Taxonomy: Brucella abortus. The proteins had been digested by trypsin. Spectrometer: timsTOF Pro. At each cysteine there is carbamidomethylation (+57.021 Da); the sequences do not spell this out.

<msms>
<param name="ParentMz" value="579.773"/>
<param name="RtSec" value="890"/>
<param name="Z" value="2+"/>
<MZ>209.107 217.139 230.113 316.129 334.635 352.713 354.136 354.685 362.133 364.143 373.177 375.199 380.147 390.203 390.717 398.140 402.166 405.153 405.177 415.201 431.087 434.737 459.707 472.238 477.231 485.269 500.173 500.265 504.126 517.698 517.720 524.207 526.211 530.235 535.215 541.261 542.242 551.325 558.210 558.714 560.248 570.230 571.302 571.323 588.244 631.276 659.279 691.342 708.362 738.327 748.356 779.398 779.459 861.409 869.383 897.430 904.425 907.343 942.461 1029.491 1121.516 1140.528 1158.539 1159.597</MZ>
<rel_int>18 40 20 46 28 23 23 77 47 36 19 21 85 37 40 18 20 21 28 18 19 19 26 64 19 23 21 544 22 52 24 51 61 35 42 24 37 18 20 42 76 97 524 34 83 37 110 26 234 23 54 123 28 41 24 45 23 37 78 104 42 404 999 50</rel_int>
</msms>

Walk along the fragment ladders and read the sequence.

The precursor has m/z 579.773 and charge 2+, which gives a neutral mass of 1157.531 Da.

y ions, from the C-terminus, starting at water plus a proton (19.018):
y ion 500.265: +481.247 = a stretch of undetermined residues
y ion 571.302: +71.037 = A
y ion 708.362: +137.060 = H
y ion 779.398: +71.036 = A
y ion 942.461: +163.063 = Y
y ion 1029.491: +87.030 = S
Taking the last y ion from MH+ leaves 129.05 = E

b series, N-terminal end first, starting from the mass of a proton (1.007):
b ion 380.147: +379.140 = a stretch of undetermined residues
b ion 588.244: +208.097 = a mass that would fit A + H
b ion 659.279: +71.035 = A
Subtracting water and the last b ion from MH+: 481.25 = a stretch of undetermined residues

From these steps alone: ESYAHA(481.247 Da).

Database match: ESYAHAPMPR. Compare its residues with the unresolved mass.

481.247 Da is PMPR, whose residues add up to 481.247.
Peptide mass: 1157.529 Da (calculated).

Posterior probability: 99%
Ions assigned:
mz,ion
500.265,y4
571.302,y5
708.362,y6
354.685,y6++
779.398,y7
390.203,y7++
942.461,y8
1029.491,y9
380.147,b3
588.244,b5
659.279,b6
691.342,y6-NH3
362.133,b3-H2O
570.230,b5-H2O
738.327,b7-H2O
560.248,a5
1158.539,precursor